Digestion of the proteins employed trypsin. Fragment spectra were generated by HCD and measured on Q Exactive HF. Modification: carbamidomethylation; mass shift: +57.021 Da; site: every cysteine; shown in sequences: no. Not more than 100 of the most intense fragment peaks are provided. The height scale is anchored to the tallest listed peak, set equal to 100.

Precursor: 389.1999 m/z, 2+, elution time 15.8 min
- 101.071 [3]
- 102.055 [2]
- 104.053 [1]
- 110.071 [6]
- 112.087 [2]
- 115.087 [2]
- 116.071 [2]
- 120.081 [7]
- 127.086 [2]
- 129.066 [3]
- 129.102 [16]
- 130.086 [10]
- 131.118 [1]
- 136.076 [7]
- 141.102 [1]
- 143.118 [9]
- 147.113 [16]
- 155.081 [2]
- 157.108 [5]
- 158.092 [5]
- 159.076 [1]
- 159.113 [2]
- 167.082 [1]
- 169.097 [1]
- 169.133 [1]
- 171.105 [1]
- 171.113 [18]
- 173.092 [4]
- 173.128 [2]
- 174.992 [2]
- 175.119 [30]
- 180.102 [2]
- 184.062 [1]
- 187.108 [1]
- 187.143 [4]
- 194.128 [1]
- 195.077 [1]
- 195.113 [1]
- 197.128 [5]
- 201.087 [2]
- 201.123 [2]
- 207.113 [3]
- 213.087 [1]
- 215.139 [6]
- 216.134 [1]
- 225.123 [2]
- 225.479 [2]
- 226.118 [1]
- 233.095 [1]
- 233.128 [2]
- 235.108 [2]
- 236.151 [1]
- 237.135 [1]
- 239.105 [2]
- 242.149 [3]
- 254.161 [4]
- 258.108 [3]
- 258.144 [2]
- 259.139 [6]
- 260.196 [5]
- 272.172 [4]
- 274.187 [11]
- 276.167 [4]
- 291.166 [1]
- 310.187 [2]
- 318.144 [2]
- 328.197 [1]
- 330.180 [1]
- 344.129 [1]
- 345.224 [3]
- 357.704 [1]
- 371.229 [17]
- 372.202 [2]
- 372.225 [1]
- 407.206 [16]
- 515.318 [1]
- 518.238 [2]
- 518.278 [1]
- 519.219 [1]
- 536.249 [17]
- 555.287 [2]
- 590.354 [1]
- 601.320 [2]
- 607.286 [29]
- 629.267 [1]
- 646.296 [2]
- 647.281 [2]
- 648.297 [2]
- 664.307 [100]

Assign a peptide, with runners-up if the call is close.
- LGAEMTR (0.99)

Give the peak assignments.
101.071 int. GA-CO, 102.055 imm(E), 104.053 imm(M), 112.087 imm(R-NH3), 129.066 int. GA, 143.118 a(2), 157.108 y(1)-H2O, 158.092 y(1)-NH3, 171.113 b(2), 173.092 int. AE-CO, 175.119 y(1), 201.087 int. AE, 233.095 int. MT, 242.149 b(3), 258.108 int. GAE, 259.139 y(2)-NH3, 276.167 y(2), 407.206 y(3), 518.238 y(4)-H2O, 519.219 y(4)-NH3, 536.249 y(4), 607.286 y(5), 646.296 y(6)-H2O, 647.281 y(6)-NH3, 664.307 y(6)

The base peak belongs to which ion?
m/z 664.307: y(6), the last 6 residues (GAEMTR), charge 1+.

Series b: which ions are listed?
b2 and b3.

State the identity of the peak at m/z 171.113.
The signal at m/z 171.113 corresponds to b(2), namely the first 2 residues (LG), charge 1+.